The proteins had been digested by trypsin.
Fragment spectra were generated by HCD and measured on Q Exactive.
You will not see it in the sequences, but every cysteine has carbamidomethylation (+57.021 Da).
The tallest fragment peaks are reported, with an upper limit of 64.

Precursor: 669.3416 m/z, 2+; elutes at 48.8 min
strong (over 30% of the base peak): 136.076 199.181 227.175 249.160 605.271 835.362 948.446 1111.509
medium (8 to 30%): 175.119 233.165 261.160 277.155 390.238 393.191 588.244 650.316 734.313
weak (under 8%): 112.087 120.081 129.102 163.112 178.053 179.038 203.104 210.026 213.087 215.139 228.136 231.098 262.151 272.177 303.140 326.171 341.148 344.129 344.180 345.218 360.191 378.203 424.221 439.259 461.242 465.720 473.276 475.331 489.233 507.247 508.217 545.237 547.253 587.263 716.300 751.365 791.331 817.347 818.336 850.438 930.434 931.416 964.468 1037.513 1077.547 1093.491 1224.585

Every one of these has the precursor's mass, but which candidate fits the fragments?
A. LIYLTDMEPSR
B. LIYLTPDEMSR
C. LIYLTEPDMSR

The peptide is LIYLTEPDMSR (C). Matching the b and y ions to the spectrum gives 10 for A, 10 for B and 13 for C.

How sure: 0.99
Peak identities: 175.119 -> y(1) +R | 262.151 -> y(2) +S | 393.191 -> y(3) +M | 508.217 -> y(4) +D | 605.271 -> y(5) +P | 303.140 -> y(5)^2 | 734.313 -> y(6) +E | 835.362 -> y(7) +T | 948.446 -> y(8) +L | 1111.509 -> y(9) +Y | 1224.585 -> y(10) +I | 227.175 -> b(2) +LI | 390.238 -> b(3) +Y | 587.263 -> y(5)-18 | 588.244 -> y(5)-17 | 716.300 -> y(6)-18 | 817.347 -> y(7)-18 | 818.336 -> y(7)-17 | 930.434 -> y(8)-18 | 931.416 -> y(8)-17 | 465.720 -> y(8)-18^2 | 1093.491 -> y(9)-18 | 547.253 -> y(9)-18^2 | 199.181 -> a(2) | 203.104 -> int(TE-28) | 213.087 -> int(PD) | 215.139 -> int(LT) | 231.098 -> int(TE) | 249.160 -> int(IY-28) | 277.155 -> int(IY) | 326.171 -> int(LTE-18) | 344.129 -> int(PDM) | 344.180 -> int(LTE) | 360.191 -> int(YLT-18) | 378.203 -> int(YLT) | 507.247 -> int(YLTE) | 112.087 -> immonium R-17 | 136.076 -> immonium Y